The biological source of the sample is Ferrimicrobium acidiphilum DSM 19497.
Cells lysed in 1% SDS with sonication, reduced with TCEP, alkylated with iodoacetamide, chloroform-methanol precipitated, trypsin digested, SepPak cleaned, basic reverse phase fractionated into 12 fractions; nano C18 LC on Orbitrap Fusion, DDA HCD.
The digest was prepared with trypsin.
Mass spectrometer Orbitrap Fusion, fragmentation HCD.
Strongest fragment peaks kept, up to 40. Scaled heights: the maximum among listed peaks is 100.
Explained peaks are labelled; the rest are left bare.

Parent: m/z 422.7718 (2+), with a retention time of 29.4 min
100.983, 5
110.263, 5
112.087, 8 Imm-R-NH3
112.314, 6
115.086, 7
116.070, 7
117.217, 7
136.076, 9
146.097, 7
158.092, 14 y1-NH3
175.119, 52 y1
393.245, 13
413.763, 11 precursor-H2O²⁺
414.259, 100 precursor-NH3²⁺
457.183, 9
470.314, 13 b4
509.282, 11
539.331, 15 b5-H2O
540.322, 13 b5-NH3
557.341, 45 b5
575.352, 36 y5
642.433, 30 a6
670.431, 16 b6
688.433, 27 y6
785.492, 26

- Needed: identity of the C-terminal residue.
  Arginine (R).

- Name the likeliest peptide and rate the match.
  RISLSIR
Conf.: secure, 99%

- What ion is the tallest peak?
  The ion precursor-NH3²⁺ accounts for m/z 414.259: the whole peptide after loss of ammonia.

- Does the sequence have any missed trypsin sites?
  The enzyme failed to cut after R1, giving a count of 1.